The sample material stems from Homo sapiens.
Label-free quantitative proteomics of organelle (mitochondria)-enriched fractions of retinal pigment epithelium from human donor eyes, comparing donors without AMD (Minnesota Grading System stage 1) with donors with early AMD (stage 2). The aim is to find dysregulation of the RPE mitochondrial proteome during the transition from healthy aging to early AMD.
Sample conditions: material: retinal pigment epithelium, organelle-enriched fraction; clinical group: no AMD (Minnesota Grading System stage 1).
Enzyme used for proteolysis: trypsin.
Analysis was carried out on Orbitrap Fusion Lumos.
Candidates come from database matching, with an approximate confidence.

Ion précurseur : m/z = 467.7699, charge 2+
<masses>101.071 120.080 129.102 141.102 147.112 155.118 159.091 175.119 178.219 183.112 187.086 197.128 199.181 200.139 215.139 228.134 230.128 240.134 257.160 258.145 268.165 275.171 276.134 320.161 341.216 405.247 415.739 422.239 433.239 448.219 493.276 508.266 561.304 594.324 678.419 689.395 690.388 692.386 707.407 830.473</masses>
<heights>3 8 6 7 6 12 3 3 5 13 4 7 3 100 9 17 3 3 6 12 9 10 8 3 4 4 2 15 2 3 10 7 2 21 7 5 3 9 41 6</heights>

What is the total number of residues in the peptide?
A total of 8 residues.

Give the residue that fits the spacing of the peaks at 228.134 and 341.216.
The gap equals 113.082 and corresponds to leucine or isoleucine (L/I), which has a residue mass of 113.084.

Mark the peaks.
101.07	immonium Q
120.08	immonium F
129.10	y1-H2O
147.11	y1
197.13	internal-LT-H2O
200.14	a2
215.14	internal-LT
228.13	b2
257.16	y2-H2O
258.15	y2-NH3
275.17	y2
276.13	internal-FQ
320.16	internal-TAF
341.22	b3
422.24	y3
448.22	internal-TAFQ
493.28	y4
594.32	y5
689.40	y6-H2O
690.39	y6-NH3
707.41	y6

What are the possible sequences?
NILTAFQK (0.99)